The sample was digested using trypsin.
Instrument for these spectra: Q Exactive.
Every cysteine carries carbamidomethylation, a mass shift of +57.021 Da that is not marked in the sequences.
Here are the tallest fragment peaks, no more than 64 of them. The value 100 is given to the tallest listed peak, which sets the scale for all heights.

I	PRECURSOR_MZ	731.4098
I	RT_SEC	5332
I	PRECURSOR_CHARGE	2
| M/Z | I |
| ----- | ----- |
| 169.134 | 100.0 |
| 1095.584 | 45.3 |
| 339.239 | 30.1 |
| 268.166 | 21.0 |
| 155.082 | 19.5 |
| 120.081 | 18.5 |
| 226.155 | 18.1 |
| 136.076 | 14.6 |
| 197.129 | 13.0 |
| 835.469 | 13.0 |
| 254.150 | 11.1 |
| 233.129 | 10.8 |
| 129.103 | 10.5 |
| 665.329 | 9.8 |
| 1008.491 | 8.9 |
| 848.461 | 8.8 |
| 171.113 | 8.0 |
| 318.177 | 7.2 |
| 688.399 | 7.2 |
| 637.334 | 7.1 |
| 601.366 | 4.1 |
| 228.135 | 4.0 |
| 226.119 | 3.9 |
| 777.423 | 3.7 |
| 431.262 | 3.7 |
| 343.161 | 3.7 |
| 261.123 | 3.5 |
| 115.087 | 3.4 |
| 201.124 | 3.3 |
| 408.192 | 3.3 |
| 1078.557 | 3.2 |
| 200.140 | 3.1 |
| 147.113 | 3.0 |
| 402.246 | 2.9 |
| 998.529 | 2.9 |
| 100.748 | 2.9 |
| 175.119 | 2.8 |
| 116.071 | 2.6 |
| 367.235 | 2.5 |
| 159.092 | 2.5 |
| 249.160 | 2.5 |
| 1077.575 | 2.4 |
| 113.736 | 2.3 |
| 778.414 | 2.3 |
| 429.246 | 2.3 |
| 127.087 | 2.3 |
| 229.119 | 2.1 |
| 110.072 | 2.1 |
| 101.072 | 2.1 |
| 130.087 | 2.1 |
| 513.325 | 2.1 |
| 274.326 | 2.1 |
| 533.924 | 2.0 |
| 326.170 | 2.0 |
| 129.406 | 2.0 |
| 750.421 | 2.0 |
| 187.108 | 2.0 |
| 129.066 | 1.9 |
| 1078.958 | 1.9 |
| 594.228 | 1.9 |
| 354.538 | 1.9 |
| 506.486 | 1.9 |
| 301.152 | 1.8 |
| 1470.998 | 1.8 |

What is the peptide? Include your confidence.
IGPVPYFSGLINGK
Certainty: 0.99

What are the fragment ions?
- immonium F, 120.081
- y1-H2O, 129.103
- y1-NH3, 130.087
- immonium Y, 136.076
- y1, 147.113
- b2, 171.113
- y2-NH3, 187.108
- int(GPV), 254.150
- b3, 268.166
- y3-NH3, 301.152
- y3, 318.177
- a4, 339.239
- b4, 367.235
- int(PYF), 408.192
- y4, 431.262
- y6, 601.366
- int(PYFSGL), 665.329
- y7, 688.399
- y8, 835.469
- y9, 998.529
- y10-H2O, 1077.575
- y10-NH3, 1078.557
- y10, 1095.584

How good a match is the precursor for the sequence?
The deviation from the calculated m/z of 731.4087 is +1.6 ppm.